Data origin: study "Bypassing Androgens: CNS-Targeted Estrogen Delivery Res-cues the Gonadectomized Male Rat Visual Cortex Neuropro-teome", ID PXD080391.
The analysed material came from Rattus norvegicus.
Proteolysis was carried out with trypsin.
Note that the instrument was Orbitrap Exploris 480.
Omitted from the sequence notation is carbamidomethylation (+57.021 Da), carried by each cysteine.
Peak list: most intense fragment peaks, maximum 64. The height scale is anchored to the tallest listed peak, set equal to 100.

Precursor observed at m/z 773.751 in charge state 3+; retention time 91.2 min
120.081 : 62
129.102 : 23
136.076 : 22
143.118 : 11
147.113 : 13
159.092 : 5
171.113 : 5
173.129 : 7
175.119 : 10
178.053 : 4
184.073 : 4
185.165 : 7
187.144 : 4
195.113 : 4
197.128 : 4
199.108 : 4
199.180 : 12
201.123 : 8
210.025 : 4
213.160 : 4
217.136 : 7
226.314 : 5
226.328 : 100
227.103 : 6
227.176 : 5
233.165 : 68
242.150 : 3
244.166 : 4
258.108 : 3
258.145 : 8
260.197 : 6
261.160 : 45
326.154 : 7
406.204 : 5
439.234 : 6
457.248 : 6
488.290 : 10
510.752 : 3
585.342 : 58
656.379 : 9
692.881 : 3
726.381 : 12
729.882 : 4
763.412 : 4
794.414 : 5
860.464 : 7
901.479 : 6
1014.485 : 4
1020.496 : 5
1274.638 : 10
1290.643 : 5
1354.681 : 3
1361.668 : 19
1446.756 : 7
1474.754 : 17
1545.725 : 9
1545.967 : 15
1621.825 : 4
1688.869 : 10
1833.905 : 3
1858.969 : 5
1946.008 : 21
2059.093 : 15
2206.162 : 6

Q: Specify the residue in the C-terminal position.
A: Lysine (K)

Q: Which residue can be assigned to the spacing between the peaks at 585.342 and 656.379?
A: The residue matching the gap of 71.037 is alanine (A), residue mass 71.037.

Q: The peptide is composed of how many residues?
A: Peptide length = 20 residues.

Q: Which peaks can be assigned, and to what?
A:
a2 233.165
immonium F 120.081
y5 585.342
b2 261.160
y1-H2O 129.102
y17 1946.008
y18 2059.093
y1 147.113
internal-GI-CO 143.118
y4 488.290
y14 1688.869
y6 656.379
internal-LSG 258.145
internal-LS 201.123
internal-PPM 326.154
internal-LS-CO 173.129
y2 260.197
y19 2206.162
y15^2 901.479
y16 1858.969
y13^2 794.414
internal-GI 171.113
internal-PP 195.113

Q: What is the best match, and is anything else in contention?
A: IFLSGITEEERQFLAPPMLK - 0.99

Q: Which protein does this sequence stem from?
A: SH3 and multiple ankyrin repeat domains protein 2 (Shank2, Q9QX74), residues 480 to 499 (other genes whose proteins hold it: 1).